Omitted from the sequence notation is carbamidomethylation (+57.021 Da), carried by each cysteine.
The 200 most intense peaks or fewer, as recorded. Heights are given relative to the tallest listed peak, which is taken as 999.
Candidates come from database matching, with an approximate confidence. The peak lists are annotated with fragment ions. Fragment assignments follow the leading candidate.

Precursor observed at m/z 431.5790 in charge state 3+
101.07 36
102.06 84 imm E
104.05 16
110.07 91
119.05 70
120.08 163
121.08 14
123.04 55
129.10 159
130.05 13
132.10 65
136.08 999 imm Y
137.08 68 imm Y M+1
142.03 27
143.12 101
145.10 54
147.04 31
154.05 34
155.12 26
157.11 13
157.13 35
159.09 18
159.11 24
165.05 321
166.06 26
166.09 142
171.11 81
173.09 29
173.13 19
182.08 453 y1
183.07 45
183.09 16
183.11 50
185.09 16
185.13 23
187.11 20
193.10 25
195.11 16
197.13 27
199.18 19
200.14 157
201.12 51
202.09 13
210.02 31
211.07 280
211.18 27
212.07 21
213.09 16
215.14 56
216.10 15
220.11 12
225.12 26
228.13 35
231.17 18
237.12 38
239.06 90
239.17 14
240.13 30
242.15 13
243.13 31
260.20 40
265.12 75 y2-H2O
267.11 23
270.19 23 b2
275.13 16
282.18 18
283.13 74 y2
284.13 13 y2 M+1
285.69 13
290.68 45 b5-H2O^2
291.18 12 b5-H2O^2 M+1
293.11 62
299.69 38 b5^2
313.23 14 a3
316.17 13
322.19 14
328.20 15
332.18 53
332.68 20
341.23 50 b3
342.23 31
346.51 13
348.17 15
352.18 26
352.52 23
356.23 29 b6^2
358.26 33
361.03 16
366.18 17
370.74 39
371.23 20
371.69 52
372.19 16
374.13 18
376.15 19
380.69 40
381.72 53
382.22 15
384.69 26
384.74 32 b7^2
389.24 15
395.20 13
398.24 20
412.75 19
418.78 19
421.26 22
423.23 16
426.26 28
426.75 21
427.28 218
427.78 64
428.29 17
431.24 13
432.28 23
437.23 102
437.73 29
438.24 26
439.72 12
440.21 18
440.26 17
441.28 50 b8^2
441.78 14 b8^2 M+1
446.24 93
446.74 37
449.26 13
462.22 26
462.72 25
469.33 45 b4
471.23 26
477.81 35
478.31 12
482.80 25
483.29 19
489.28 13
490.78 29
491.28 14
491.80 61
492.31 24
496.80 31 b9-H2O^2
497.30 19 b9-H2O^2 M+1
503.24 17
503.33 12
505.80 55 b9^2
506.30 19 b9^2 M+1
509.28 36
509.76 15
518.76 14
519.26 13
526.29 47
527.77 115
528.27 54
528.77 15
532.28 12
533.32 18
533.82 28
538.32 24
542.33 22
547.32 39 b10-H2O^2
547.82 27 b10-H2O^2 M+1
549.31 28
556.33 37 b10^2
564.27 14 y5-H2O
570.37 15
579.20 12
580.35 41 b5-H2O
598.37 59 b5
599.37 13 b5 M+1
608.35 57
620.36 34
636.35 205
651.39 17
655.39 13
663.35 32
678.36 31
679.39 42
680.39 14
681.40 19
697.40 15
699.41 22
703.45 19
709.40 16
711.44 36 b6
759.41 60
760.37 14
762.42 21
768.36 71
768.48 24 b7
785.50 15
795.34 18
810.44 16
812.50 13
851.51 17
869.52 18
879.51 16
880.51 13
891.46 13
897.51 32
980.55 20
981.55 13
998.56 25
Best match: RLAKELGLETY (0.99)
Error: +1.2 ppm
Intensity explained: 29%
Backbone bonds with an ion: 9 of 10
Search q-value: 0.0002
From protein: Amine oxidase [flavin-containing] B (MAOB, P27338)
Position in protein: 70-80
Order taken from the database: R1-L2

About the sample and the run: The biological material was derived from Homo sapiens. Sarkosyl-insoluble filaments were extracted from cortex of individuals with FTLD-TDP Type C and analysed by chymotryptic peptide mass spectrometry. The aim was to identify the proteins that make up the filaments, including ANXA11 together with TDP-43. Runs are STAGE-tip peptide fractions from two individuals. Sample details: material: prefrontal cortex, sarkosyl-insoluble filament extract; clinical group: FTLD-TDP type C; extract: sarkosyl-insoluble, chymotrypsin digest; fraction: 3. Enzymatic digestion was performed using chymotrypsin. MS instrument: Q Exactive Plus | fragmentation: HCD.